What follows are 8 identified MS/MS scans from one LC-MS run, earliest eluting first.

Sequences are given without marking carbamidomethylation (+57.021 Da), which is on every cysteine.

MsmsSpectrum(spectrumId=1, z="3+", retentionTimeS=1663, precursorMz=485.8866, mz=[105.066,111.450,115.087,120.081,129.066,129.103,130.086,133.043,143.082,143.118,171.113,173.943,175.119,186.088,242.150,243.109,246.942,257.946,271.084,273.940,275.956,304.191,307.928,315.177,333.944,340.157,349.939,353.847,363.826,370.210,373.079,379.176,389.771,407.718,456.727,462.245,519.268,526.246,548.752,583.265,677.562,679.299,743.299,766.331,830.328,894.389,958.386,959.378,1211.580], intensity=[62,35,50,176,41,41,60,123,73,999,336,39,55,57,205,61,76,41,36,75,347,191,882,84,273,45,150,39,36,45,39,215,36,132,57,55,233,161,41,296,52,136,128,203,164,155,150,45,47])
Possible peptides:
- GIAAGQGASCGFGM[Oxidation]R: high
PTMs: oxidation on M14
Elemental formula: C58H94N20O20S2
Matched intensity: 59%
Bonds covered: 10 of 14
Peak labels:
m/z 115.087: AA-CO internal
m/z 120.081: imm F
m/z 129.066: AG internal
m/z 133.043: imm C(cam)
m/z 143.082: AA internal
m/z 143.118: a2
m/z 171.113: b2
m/z 175.119: y1
m/z 186.088: GQ internal
m/z 242.150: b3
m/z 243.109: GQG internal
m/z 315.177: y3-CH4SO
m/z 370.210: b5
m/z 379.176: y3
m/z 462.245: y4-CH4SO
m/z 519.268: y5-CH4SO
m/z 526.246: y4
m/z 583.265: y5
m/z 679.299: y6-CH4SO
m/z 743.299: y6
m/z 766.331: y7-CH4SO
m/z 830.328: y7
m/z 894.389: y9-CH4SO
m/z 958.386: y9

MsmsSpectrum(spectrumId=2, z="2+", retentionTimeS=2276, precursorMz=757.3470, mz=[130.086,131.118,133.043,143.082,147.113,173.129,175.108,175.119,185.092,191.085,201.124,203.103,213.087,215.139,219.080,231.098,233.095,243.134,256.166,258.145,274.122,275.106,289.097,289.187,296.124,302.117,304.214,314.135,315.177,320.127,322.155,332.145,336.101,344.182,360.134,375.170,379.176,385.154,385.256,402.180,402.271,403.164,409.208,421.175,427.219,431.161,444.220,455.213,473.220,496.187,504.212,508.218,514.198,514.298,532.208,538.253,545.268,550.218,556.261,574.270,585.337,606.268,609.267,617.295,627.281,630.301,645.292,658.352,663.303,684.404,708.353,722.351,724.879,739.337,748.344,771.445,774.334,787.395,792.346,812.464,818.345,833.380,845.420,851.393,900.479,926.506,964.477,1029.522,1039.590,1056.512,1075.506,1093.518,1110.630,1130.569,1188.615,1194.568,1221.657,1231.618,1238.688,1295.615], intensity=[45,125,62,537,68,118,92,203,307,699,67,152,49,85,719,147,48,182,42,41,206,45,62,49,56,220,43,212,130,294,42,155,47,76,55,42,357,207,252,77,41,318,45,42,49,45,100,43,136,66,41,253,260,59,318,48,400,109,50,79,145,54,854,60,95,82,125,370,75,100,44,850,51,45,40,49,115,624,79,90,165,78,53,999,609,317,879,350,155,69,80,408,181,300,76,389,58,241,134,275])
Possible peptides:
- SMTTELEITEGM[Oxidation]R: high
PTMs: oxidation on M12
Elemental formula: C60H104N16O25S2
Matched intensity: 72%
Bonds covered: 11 of 12
Peak labels:
m/z 175.108: TT-CO internal
m/z 175.119: y1
m/z 185.092: TT-H2O internal
m/z 191.085: a2
m/z 203.103: TT internal
m/z 213.087: TE-H2O internal
m/z 215.139: IT internal
m/z 219.080: b2
m/z 231.098: TE internal
m/z 233.095: MT internal
m/z 243.134: EL internal
m/z 302.117: b3-H2O
m/z 314.135: TTE-H2O internal
m/z 315.177: y3-CH4SO
m/z 320.127: b3
m/z 322.155: y2
m/z 332.145: TTE internal
m/z 344.182: TEL internal
m/z 379.176: y3
m/z 403.164: b4-H2O
m/z 421.175: b4
m/z 444.220: y4-CH4SO
m/z 508.218: y4
m/z 532.208: b5-H2O
m/z 538.253: y9-H2O²⁺
m/z 545.268: y5-CH4SO
m/z 550.218: b5
m/z 609.267: y5
m/z 645.292: b6-H2O
m/z 658.352: y6-CH4SO
m/z 663.303: b6
m/z 722.351: y6
m/z 748.344: parent-H2O²⁺
m/z 774.334: b7-H2O
m/z 787.395: y7-CH4SO
m/z 792.346: b7
m/z 833.380: y7-H2O
m/z 851.393: y7
m/z 900.479: y8-CH4SO
m/z 964.477: y8
m/z 1029.522: y9-CH4SO
m/z 1075.506: y9-H2O
m/z 1093.518: y9
m/z 1130.569: y10-CH4SO
m/z 1194.568: y10
m/z 1231.618: y11-CH4SO
m/z 1295.615: y11

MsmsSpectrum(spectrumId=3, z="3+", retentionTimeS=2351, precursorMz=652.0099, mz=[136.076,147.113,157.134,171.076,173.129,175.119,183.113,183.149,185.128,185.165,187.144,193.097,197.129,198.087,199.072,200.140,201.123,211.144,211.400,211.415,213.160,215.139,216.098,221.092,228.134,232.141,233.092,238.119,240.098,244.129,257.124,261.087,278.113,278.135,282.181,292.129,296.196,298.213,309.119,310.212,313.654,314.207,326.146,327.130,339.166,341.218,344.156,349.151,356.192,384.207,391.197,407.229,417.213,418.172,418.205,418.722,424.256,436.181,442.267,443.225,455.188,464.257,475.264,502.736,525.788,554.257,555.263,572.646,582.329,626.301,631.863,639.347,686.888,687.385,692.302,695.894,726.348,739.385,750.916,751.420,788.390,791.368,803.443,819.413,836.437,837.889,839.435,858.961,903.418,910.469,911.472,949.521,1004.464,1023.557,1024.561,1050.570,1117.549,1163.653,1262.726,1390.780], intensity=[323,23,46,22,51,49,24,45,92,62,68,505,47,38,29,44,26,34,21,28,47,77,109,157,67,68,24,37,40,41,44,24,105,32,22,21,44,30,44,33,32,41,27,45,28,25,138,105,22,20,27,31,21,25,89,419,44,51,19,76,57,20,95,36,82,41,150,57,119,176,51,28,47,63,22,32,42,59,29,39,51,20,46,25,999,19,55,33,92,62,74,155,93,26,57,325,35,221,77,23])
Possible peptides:
- GYQSQQVITLPIAHGEGR: high
PTMs: none
Elemental formula: C85H136N26O27
Matched intensity: 78%
Bonds covered: 15 of 17
Peak labels:
m/z 136.076: imm Y
m/z 157.134: IA-CO internal
m/z 175.119: y1
m/z 183.149: LP-CO internal
m/z 185.128: IA internal
m/z 185.165: VI-CO internal
m/z 187.144: IT-CO internal
m/z 193.097: a2
m/z 197.129: IT-H2O internal
m/z 198.087: QS-H2O internal
m/z 200.140: QV-CO internal
m/z 211.144: LP internal
m/z 213.160: VI internal
m/z 215.139: IT internal
m/z 216.098: QS internal
m/z 221.092: b2
m/z 228.134: QV internal
m/z 232.141: y2
m/z 257.124: QQ internal
m/z 278.135: y5²⁺
m/z 282.181: PIA internal
m/z 292.129: YQ internal
m/z 296.196: VIT-H2O internal
m/z 313.654: y6²⁺
m/z 314.207: VIT internal
m/z 341.218: QVI internal
m/z 344.156: y3-NH3
m/z 349.151: b3
m/z 356.192: QQV internal
m/z 418.172: b4-H2O
m/z 418.205: y4
m/z 418.722: y8²⁺
m/z 436.181: b4
m/z 442.267: QVIT internal
m/z 443.225: SQQV internal
m/z 475.264: y9²⁺
m/z 525.788: y10²⁺
m/z 555.263: y5
m/z 582.329: y11²⁺
m/z 626.301: y6
m/z 631.863: y12²⁺
m/z 686.888: y13-H2O²⁺
m/z 687.385: y13-NH3²⁺
m/z 692.302: b6
m/z 695.894: y13²⁺
m/z 739.385: y7
m/z 750.916: y14-H2O²⁺
m/z 751.420: y14-H2O²⁺+i
m/z 791.368: b7
m/z 803.443: y15²⁺
m/z 819.413: y8-NH3
m/z 836.437: y8
m/z 858.961: y16-NH3²⁺
m/z 949.521: y9
m/z 1050.570: y10
m/z 1163.653: y11
m/z 1262.726: y12
m/z 1390.780: y13

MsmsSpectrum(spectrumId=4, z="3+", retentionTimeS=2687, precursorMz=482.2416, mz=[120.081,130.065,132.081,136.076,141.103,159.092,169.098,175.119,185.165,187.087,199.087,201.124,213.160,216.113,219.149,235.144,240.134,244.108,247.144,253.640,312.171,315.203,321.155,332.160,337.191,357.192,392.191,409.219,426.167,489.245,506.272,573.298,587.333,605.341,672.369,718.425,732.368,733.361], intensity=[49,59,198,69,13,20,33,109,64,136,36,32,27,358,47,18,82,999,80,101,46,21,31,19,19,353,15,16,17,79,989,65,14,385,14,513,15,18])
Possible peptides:
- LAFYDYVGNSPAK: fairly high
PTMs: none
Elemental formula: C68H97N15O20
Matched intensity: 5%
Bonds covered: 3 of 12
Peak labels:
m/z 120.081: imm F
m/z 136.076: imm Y
m/z 201.124: y2-NH3
m/z 315.203: y3
m/z 409.219: y8-H2O²⁺
m/z 573.298: y6
m/z 672.369: y7

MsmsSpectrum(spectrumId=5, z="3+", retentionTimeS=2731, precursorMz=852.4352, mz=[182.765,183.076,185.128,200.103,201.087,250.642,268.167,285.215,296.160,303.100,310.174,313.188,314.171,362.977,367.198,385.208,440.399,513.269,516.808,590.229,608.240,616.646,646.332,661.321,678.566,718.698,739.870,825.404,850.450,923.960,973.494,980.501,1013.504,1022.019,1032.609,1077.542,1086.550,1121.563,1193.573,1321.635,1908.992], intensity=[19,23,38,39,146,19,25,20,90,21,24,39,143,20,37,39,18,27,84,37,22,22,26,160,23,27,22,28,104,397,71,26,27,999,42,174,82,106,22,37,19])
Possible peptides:
- EALAQPVPTVIDCPVDYRENIR: fairly high
PTMs: only the fixed ones
Elemental formula: C111H179N31O36S
Matched intensity: 75%
Bonds covered: 8 of 21
Peak labels:
m/z 183.076: b2-H2O
m/z 185.128: AL internal
m/z 200.103: AQ internal
m/z 201.087: b2
m/z 296.160: b3-H2O
m/z 313.188: LAQ internal
m/z 314.171: b3
m/z 367.198: b4-H2O
m/z 385.208: b4
m/z 513.269: b5
m/z 661.321: y10²⁺
m/z 850.450: y6
m/z 923.960: y15²⁺
m/z 973.494: y16²⁺
m/z 1013.504: y17-NH3²⁺
m/z 1022.019: y17²⁺
m/z 1121.563: y19²⁺
m/z 1321.635: y10

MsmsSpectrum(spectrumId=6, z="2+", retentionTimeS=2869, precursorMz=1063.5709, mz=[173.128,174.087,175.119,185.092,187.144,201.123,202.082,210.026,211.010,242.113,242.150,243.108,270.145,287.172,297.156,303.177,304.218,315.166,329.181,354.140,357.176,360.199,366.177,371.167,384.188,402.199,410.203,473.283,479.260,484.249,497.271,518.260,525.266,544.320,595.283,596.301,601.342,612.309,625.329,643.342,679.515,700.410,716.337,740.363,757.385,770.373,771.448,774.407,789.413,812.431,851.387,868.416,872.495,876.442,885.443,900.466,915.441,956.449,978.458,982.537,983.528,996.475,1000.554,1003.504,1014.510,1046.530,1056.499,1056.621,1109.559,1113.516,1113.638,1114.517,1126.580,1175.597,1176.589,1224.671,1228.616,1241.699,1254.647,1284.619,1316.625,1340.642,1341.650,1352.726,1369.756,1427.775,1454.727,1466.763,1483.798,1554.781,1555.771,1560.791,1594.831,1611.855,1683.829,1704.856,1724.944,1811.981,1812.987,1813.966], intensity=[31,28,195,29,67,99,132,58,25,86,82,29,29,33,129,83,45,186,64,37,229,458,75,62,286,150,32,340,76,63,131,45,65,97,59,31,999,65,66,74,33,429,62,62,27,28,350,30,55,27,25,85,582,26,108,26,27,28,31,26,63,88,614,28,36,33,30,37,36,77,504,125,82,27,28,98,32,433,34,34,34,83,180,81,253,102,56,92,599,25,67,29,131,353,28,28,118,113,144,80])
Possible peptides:
- NSLSLQNQQLQTAVGALGQR: high
PTMs: none
Elemental formula: C88H152N30O31
Matched intensity: 78%
Bonds covered: 18 of 19
Peak labels:
m/z 173.128: SL-CO internal
m/z 174.087: a2
m/z 175.119: y1
m/z 201.123: SL internal
m/z 202.082: b2
m/z 242.150: LQ internal
m/z 243.108: QN internal
m/z 287.172: a3
m/z 297.156: b3-H2O
m/z 303.177: y2
m/z 315.166: b3
m/z 329.181: SLQ internal
m/z 360.199: y3
m/z 371.167: QNQ internal
m/z 384.188: b4-H2O
m/z 402.199: b4
m/z 473.283: y4
m/z 484.249: LQNQ internal
m/z 497.271: b5-H2O
m/z 544.320: y5
m/z 601.342: y6
m/z 625.329: b6-H2O
m/z 643.342: b6
m/z 700.410: y7
m/z 740.363: b7-NH3
m/z 757.385: b7
m/z 771.448: y8
m/z 868.416: b8-NH3
m/z 872.495: y9
m/z 885.443: b8
m/z 982.537: y10-H2O
m/z 983.528: y10-NH3
m/z 996.475: b9-NH3
m/z 1000.554: y10
m/z 1109.559: b10-NH3
m/z 1113.638: y11
m/z 1126.580: b10
m/z 1224.671: y12-NH3
m/z 1241.699: y12
m/z 1254.647: b11
m/z 1352.726: y13-NH3
m/z 1369.756: y13
m/z 1466.763: y14-NH3
m/z 1483.798: y14
m/z 1594.831: y15-NH3
m/z 1611.855: y15
m/z 1724.944: y16
m/z 1811.981: y17
m/z 1812.987: y17+i

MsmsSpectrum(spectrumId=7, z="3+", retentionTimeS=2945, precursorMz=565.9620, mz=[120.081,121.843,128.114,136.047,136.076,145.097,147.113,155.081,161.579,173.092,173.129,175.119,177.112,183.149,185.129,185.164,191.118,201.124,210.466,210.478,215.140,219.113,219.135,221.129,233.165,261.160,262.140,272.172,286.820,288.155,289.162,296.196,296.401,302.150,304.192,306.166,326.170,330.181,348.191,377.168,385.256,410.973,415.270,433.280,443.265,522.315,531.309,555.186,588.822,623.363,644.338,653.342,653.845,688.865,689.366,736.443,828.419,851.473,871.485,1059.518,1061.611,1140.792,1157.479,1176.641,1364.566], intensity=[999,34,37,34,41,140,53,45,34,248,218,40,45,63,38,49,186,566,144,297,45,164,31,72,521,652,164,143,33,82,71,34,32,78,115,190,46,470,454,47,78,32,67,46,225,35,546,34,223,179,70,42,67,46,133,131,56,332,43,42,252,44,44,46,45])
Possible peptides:
- ATFAEDPIDLTHLPR: high
PTMs: none
Elemental formula: C76H118N20O24
Matched intensity: 39%
Bonds covered: 12 of 14
Peak labels:
m/z 120.081: imm F
m/z 145.097: a2
m/z 155.081: b2-H2O
m/z 173.092: b2
m/z 175.119: y1
m/z 272.172: y2
m/z 302.150: b3-H2O
m/z 326.170: DPI internal
m/z 385.256: y3
m/z 522.315: y4
m/z 531.309: y9²⁺
m/z 588.822: y10²⁺
m/z 623.363: y5
m/z 644.338: y11-H2O²⁺
m/z 653.342: y11²⁺
m/z 653.845: y11²⁺+i
m/z 688.865: y12²⁺
m/z 736.443: y6
m/z 851.473: y7
m/z 1061.611: y9
m/z 1176.641: y10

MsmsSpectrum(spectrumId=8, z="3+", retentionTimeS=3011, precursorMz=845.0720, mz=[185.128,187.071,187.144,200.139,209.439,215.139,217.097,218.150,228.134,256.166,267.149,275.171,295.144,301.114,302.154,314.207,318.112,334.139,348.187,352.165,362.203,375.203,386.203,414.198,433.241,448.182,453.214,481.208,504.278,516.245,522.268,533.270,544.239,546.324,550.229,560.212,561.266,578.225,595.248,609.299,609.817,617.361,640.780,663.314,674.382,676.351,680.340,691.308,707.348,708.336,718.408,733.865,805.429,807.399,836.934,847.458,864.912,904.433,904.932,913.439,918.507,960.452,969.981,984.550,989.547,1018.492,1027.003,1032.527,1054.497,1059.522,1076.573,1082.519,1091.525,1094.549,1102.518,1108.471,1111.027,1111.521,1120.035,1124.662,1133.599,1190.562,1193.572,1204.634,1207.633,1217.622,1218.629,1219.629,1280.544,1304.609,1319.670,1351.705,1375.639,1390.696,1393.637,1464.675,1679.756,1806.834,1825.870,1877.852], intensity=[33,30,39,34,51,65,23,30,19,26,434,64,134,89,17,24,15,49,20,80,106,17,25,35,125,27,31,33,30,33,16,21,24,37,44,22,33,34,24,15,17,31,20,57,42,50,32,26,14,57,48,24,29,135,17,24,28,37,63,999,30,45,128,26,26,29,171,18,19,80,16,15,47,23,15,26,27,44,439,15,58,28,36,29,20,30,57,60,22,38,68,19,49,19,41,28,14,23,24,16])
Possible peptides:
- FFGENLPDFDRYGQETAIASGAK: high
PTMs: none
Elemental formula: C114H165N29O37
Matched intensity: 71%
Bonds covered: 19 of 22
Peak labels:
m/z 185.128: AI internal
m/z 187.071: GE internal
m/z 200.139: y2-H2O
m/z 218.150: y2
m/z 228.134: NL internal
m/z 256.166: AIA internal
m/z 267.149: a2
m/z 275.171: y3
m/z 295.144: b2
m/z 301.114: GEN internal
m/z 334.139: FGE internal
m/z 352.165: b3
m/z 362.203: y4
m/z 414.198: GENL internal
m/z 433.241: y5
m/z 448.182: FGEN internal
m/z 453.214: a4
m/z 481.208: b4
m/z 546.324: y6
m/z 578.225: b5-NH3
m/z 595.248: b5
m/z 617.361: y7
m/z 676.351: y13²⁺
m/z 680.340: a6
m/z 691.308: b6-NH3
m/z 708.336: b6
m/z 718.408: y8
m/z 733.865: y14²⁺
m/z 807.399: y15²⁺
m/z 847.458: y9
m/z 864.912: y16²⁺
m/z 904.433: y17-H2O²⁺
m/z 904.932: y17-NH3²⁺
m/z 913.439: y17²⁺
m/z 969.981: y18²⁺
m/z 1018.492: y19-NH3²⁺
m/z 1027.003: y19²⁺
m/z 1032.527: y11
m/z 1082.519: y20-H2O²⁺
m/z 1091.525: y20²⁺
m/z 1111.027: y21-H2O²⁺
m/z 1111.521: y21-NH3²⁺
m/z 1120.035: y21²⁺
m/z 1193.572: y22²⁺
m/z 1351.705: y13
m/z 1825.870: y17

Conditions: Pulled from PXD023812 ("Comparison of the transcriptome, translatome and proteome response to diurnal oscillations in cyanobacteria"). Species: Synechocystis sp. PCC 6803 substr. GT-I. Digestion enzyme: trypsin. Data were collected with HCD fragmentation on Q Exactive HF.